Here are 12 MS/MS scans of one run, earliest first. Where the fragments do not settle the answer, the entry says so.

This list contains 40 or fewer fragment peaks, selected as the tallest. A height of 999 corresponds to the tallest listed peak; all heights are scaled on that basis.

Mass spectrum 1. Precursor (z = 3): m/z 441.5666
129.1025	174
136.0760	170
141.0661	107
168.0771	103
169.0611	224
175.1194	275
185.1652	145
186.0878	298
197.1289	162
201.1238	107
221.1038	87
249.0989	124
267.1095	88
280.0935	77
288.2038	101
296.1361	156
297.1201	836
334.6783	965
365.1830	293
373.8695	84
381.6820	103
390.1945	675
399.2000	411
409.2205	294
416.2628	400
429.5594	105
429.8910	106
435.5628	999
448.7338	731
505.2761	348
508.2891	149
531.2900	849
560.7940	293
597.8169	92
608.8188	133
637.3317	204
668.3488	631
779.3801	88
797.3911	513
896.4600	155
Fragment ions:
  168.0771 b2-H2O
  169.0611 b2-NH3
  175.1194 y1
  186.0878 b2
  249.0989 internal-EH-H2O
  267.1095 internal-EH
  288.2038 y2
  296.1361 b3-H2O
  297.1201 b3-NH3
  334.6783 y5^2
  390.1945 y6-H2O^2
  399.2000 y6^2
  409.2205 b4-H2O
  416.2628 y3
  435.5628 parent-H2O^3
  448.7338 y7^2
  505.2761 y8^2
  508.2891 b5-H2O
  531.2900 y4
  560.7940 y9-NH3^2
  597.8169 y10^2
  637.3317 b6-H2O
  668.3488 y5
  779.3801 y6-H2O
  797.3911 y6
  896.4600 y7
Best hit: QGQLVEHDQLR
Confidence in the match: very high, 99%
Precursor error: +3.1 ppm | Backbone bonds with an ion: 10 of 10

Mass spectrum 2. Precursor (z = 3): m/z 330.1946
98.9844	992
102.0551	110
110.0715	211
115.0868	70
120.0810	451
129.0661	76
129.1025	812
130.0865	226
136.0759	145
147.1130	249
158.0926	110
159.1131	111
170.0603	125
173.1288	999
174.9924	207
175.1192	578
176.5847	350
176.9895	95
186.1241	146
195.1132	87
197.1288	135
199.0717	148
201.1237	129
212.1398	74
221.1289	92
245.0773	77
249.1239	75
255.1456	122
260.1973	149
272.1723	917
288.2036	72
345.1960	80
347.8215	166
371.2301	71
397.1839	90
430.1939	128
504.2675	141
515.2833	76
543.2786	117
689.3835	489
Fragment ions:
  102.0551 immonium E
  129.1025 y1-H2O
  130.0865 y1-NH3
  147.1130 y1
  159.1131 a2
  260.1973 y2
  345.1960 y6^2
  371.2301 y3-H2O
  504.2675 y4
  689.3835 y6
Best hit: VSIGKDELK
Confidence in the match: very high, 99%
Precursor error: +1.9 ppm | Backbone bonds with an ion: 4 of 8

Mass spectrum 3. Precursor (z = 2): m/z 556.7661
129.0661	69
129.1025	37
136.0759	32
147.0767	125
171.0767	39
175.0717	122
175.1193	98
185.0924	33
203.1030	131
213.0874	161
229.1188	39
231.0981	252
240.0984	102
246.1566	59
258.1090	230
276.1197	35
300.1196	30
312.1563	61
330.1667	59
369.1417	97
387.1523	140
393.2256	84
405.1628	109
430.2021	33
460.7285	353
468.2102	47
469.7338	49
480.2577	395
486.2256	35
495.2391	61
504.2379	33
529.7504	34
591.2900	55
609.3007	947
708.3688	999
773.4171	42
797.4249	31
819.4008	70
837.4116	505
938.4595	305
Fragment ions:
  147.0767 a2
  175.0717 b2
  175.1193 y1
  203.1030 internal-TE-CO
  213.0874 internal-TE-H2O
  229.1188 internal-EV
  231.0981 internal-TE
  246.1566 y2
  258.1090 b3-H2O
  276.1197 b3
  312.1563 internal-TEV-H2O
  330.1667 internal-TEV
  387.1523 b4-H2O
  393.2256 y3
  405.1628 b4
  460.7285 y8-H2O^2
  469.7338 y8^2
  480.2577 y4
  486.2256 b5-H2O
  591.2900 y5-H2O
  609.3007 y5
  708.3688 y6
  819.4008 y7-H2O
  837.4116 y7
  938.4595 y8
Best hit: SSTEVESFAR
Confidence in the match: very high, 99%
Precursor error: +2.8 ppm | Backbone bonds with an ion: 8 of 9

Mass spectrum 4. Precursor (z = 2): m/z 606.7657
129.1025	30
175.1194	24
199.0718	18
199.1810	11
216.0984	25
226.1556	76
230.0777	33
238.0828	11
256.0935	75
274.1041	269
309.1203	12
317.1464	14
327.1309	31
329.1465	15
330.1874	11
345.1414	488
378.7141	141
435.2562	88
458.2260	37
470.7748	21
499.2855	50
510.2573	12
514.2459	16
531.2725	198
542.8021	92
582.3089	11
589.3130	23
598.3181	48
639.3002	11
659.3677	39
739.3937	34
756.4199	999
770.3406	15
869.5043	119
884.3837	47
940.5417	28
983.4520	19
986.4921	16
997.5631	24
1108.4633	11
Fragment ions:
  129.1025 y1-H2O
  230.0777 b2
  329.1465 b3
  510.2573 y4
  639.3002 y5
  770.3406 y6
  884.3837 y7
  983.4520 y8
Best hit: NDVNMEFSEK
Confidence in the match: high, 90%
Precursor error: +3.3 ppm | Backbone bonds with an ion: 5 of 9

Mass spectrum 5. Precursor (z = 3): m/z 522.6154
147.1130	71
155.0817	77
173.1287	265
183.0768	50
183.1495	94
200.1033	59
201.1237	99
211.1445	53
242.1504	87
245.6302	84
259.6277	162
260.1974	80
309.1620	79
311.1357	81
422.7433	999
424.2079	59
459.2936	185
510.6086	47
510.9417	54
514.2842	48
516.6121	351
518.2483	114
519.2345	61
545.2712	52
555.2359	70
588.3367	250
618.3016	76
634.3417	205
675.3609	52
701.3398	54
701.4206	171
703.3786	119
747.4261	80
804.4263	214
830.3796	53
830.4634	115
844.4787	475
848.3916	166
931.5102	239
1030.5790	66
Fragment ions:
  147.1130 y1
  173.1287 internal-VT-CO
  183.0768 b2-NH3
  200.1033 b2
  201.1237 internal-VT
  242.1504 internal-QL
  259.6277 b5-H2O^2
  260.1974 y2
  309.1620 b6-H2O^2
  311.1357 b3-NH3
  424.2079 b8-H2O^2
  459.2936 y4
  516.6121 parent-H2O^3
  518.2483 b5-H2O
  519.2345 b5-NH3
  545.2712 b10-H2O^2
  588.3367 y5
  618.3016 b6-NH3
  675.3609 y12-NH3^2
  701.4206 y6
  830.4634 y7
  848.3916 b8-NH3
  931.5102 y8
  1030.5790 y9
Best hit: QAQAHVTELEAQLK
Confidence in the match: very high, 99%
Precursor error: +2.2 ppm | Backbone bonds with an ion: 9 of 13

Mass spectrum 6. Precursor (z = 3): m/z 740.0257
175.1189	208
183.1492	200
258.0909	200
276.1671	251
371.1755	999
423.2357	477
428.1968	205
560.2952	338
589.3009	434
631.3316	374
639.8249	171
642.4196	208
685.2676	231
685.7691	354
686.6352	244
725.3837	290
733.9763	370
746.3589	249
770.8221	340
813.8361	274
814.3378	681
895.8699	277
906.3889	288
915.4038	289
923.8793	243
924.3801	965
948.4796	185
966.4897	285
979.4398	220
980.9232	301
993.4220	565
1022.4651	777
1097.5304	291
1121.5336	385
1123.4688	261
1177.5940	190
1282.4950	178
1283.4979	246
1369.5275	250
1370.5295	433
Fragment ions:
  560.2952 y5-NH3
  725.3837 b7
  948.4796 b10-H2O
  966.4897 b10
  1022.4651 y9
  1097.5304 b11
  1121.5336 y10
Best hit: KAEEPLGPGSMVDNDTESTLK
Confidence in the match: low, 60%
Close rivals: other, low, 40%
Probable second peptide in the scan: C(+57.02)PIGYSGLSC(+57.02)ESC(+57.02)DAHFTR, 3+, precursor 739.65. Ions: y1 175.1189, b2 258.0909, y2 276.1671, b3 371.1755, y3 423.2357, b4 428.1968, y5 631.3316, y6 746.3589, y7 906.3889, y8 993.4220, y10 1282.4950, y11 1369.5275

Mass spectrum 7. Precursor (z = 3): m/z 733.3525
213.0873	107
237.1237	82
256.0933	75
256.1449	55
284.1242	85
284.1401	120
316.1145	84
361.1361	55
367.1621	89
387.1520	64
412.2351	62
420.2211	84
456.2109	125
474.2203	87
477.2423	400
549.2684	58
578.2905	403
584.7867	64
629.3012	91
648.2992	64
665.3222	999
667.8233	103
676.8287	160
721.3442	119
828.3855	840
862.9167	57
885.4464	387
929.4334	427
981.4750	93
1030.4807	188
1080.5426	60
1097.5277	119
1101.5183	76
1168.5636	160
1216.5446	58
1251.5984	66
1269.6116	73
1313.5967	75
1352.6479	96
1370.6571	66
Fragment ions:
  213.0873 internal-PD
  256.0933 b3-H2O
  256.1449 internal-PW-CO
  284.1242 internal-PDA
  284.1401 internal-PW
  361.1361 b4
  412.2351 internal-KPW
  420.2211 y4
  456.2109 b5-H2O
  474.2203 b5
  477.2423 y5
  549.2684 b10^2
  578.2905 y6
  584.7867 b11^2
  648.2992 y7-NH3
  665.3222 y7
  676.8287 b13-H2O^2
  828.3855 y8
  862.9167 y16^2
  885.4464 b8
  929.4334 y9
  1030.4807 y10
  1097.5277 b10
  1101.5183 y11
  1168.5636 b11
  1216.5446 y12
  1251.5984 b12-H2O
  1269.6116 b12
  1313.5967 y13
  1352.6479 b13-H2O
  1370.6571 b13
Best hit: GSESLKPWPDATTYSTGSASR
Confidence in the match: very high, 99%
Precursor error: +3.1 ppm | Backbone bonds with an ion: 12 of 20

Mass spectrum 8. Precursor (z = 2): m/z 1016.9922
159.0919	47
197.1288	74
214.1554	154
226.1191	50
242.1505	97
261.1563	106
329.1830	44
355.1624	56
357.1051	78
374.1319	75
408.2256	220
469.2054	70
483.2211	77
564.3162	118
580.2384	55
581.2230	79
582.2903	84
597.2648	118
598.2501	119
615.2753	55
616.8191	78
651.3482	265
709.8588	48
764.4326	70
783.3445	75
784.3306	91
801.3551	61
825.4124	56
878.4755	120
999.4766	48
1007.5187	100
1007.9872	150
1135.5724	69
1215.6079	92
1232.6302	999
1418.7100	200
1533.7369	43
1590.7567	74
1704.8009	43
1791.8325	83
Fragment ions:
  159.0919 immonium W
  214.1554 a2
  226.1191 internal-PQ
  242.1505 b2
  261.1563 y2
  329.1830 b3
  355.1624 internal-PQE
  374.1319 internal-SNGD
  408.2256 y3
  469.2054 internal-PQEN
  483.2211 b5-NH3
  564.3162 y5
  582.2903 internal-PQENI
  597.2648 b6-H2O
  598.2501 b6-NH3
  615.2753 b6
  616.8191 y11^2
  651.3482 y6
  709.8588 y12^2
  764.4326 y7
  783.3445 b7-H2O
  784.3306 b7-NH3
  801.3551 b7
  878.4755 y8
  1007.5187 y9
  1007.9872 parent-H2O^2
  1135.5724 y10
  1215.6079 y11-NH3
  1232.6302 y11
  1418.7100 y12
  1533.7369 y13
  1590.7567 y14
  1704.8009 y15
  1791.8325 y16
Best hit: QLSNGDWPQENISGVFNK
Confidence in the match: very high, 99%
Precursor error: +2.4 ppm | Backbone bonds with an ion: 14 of 17

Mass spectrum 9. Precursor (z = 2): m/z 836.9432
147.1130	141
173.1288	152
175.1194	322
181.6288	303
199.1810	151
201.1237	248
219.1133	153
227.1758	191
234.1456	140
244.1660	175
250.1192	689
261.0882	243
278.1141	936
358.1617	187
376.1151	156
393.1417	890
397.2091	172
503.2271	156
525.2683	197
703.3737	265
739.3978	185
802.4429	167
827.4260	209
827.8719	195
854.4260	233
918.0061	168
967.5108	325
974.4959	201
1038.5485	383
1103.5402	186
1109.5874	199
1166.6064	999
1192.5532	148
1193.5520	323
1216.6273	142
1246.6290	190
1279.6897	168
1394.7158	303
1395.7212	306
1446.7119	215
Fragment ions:
  175.1194 y1
  199.1810 a2
  227.1758 b2
  703.3737 y6
  802.4429 y7
  1246.6290 y11
  1446.7119 y13
Best hit: LLAESEDLVTELQGR
Confidence in the match: high, 90%
Precursor error: +2.3 ppm | Backbone bonds with an ion: 5 of 14
Probable second peptide in the scan: NYDIGAALDTIQYSK, 2+, precursor 836.42. Ions: y1 147.1130, y2 234.1456, b2 278.1141, b3 393.1417, y3 397.2091, y4 525.2683, y6 739.3978, y7 854.4260, y8 967.5108, y9 1038.5485, y10 1109.5874, y11 1166.6064, y12 1279.6897, y13 1394.7158

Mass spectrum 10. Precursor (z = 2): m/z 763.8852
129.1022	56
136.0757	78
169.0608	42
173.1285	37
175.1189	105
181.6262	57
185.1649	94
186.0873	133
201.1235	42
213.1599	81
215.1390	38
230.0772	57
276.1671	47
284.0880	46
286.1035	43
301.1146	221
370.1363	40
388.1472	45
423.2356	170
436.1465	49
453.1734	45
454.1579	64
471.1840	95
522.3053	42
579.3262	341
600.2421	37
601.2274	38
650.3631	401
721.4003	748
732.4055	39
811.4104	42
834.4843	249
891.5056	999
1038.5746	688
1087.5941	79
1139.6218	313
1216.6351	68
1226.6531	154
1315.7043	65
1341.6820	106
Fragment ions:
  169.0608 b2-NH3
  175.1189 y1
  186.0873 b2
  230.0772 internal-ND
  276.1671 y2
  284.0880 b3-NH3
  301.1146 b3
  370.1363 b4-H2O
  388.1472 b4
  423.2356 y3
  471.1840 b5-H2O
  522.3053 y4
  579.3262 y5
  650.3631 y6
  721.4003 y7
  834.4843 y8
  891.5056 y9
  1038.5746 y10
  1139.6218 y11
  1226.6531 y12
  1341.6820 y13
Best hit: ANDSTFGLAAGVFTR
Confidence in the match: very high, 99%
Precursor error: +2.2 ppm | Backbone bonds with an ion: 13 of 14

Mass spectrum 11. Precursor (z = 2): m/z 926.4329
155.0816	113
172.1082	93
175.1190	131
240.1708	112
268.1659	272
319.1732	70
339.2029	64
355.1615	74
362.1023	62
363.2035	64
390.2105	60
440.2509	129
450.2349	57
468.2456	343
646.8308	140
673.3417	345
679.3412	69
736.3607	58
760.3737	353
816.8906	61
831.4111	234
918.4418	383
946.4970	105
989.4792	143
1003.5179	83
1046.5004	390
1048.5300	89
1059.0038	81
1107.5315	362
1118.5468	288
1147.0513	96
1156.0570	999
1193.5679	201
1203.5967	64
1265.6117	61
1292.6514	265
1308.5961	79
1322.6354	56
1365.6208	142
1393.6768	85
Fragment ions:
  362.1023 b3
  646.8308 y11^2
  1048.5300 y9
  1292.6514 y11
Best hit: MDDPTPFDIQAEMTLK
Confidence in the match: high, 90%
Precursor error: +4.4 ppm | Backbone bonds with an ion: 3 of 15
Probable second peptide in the scan: AEPGLPPPASGTAGPLGDFGASASPWAGSR, 3+, precursor 926.79. Ions: y1 175.1190, y3 319.1732, b4 355.1615, y4 390.2105, b5 468.2456, y6 673.3417, y7 760.3737, y8 831.4111, y9 918.4418, y10 989.4792, y11 1046.5004, y12 1193.5679, b14 1203.5967, y13 1308.5961, y14 1365.6208

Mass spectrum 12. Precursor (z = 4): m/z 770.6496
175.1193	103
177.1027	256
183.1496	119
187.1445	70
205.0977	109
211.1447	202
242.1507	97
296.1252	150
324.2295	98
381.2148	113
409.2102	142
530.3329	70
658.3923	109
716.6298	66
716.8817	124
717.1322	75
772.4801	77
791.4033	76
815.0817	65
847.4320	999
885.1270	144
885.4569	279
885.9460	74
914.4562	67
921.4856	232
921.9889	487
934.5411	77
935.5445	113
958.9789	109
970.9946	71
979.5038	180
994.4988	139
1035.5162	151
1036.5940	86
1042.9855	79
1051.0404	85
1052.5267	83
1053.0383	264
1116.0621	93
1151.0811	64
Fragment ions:
  175.1193 y1
  183.1496 internal-PL-CO
  211.1447 internal-PL
  296.1252 b3-H2O
  324.2295 internal-PLL
  409.2102 b4-H2O
  716.6298 y26^4
  716.8817 y26^4 M+1
  717.1322 y26^4 M+2
  791.4033 y21^3
  815.0817 y22^3
  847.4320 y23^3
  885.1270 y24^3
  885.4569 y24^3 M+1
  958.9789 y16^2
  994.4988 y17^2
  1051.0404 y18^2
  1151.0811 y20^2
Best hit: ESPLLPAAAELAFHTVNC(+57.02)SALNAEELRR
Confidence in the match: high, 90%
Precursor error: +4.4 ppm | Backbone bonds with an ion: 10 of 27

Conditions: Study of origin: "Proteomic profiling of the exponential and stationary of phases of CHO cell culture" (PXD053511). Species of origin: Cricetulus griseus. A non-antibody-producing CHO-K1GS cell line was grown in shake flasks to compare the proteome of exponential and stationary growth phases. Cells were harvested at 96 h (exponential, n = 4 flasks) and at 168 h (stationary, n = 4 flasks) after seeding. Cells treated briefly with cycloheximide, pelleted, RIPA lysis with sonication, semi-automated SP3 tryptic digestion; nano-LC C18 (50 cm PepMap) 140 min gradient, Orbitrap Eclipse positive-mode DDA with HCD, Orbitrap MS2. Digestion of the proteins employed trypsin. Acquired on Orbitrap Eclipse with HCD.